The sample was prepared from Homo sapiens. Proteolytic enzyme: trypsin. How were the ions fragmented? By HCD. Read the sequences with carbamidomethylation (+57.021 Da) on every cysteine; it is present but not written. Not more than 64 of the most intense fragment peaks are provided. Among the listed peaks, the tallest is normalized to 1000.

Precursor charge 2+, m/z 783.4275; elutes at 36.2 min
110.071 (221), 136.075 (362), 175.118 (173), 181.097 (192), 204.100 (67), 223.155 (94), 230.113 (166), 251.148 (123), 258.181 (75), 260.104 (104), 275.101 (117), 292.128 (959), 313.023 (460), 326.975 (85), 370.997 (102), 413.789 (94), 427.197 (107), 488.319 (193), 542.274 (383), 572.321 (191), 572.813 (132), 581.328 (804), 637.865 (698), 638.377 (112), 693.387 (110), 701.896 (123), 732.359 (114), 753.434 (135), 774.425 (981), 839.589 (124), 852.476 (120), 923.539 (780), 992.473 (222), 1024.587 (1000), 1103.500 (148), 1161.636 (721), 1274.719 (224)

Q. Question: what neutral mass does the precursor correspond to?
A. Take the m/z, subtract 1.00728, multiply what remains by 2, and you get 1564.840 Da.

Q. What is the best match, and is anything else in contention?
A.
- YQIHTGLQHSIIR, probability 99%

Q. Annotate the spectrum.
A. 175.118 (y(1)+), 488.319 (y(4)+), 753.434 (y(6)+), 923.539 (y(8)+), 1024.587 (y(9)+), 1161.636 (y(10)+), 581.328 (y(10)++), 1274.719 (y(11)+), 637.865 (y(11)++), 701.896 (y(12)++), 292.128 (b(2)+), 542.274 (b(4)+), 572.321 (y(10)-H2O++), 572.813 (y(10)-NH3++), 693.387 (y(12)-NH3++), 275.101 (b(2)-NH3+), 774.425 (parent-H2O++), 223.155 (int IH-CO), 251.148 (int IH), 110.071 (H immonium), 136.075 (Y immonium)

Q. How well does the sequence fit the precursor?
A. Since the calculated m/z is 783.4310, the error works out to -4.4 ppm.

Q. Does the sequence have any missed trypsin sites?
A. No site was missed.

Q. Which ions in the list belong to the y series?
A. y1, y4, y6, y8, y9, y10, y11 and y12.

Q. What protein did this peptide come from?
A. Arylsulfatase I (ARSI, Q5FYB1), residues 105 to 117; the same sequence is also encoded elsewhere (other genes: 1).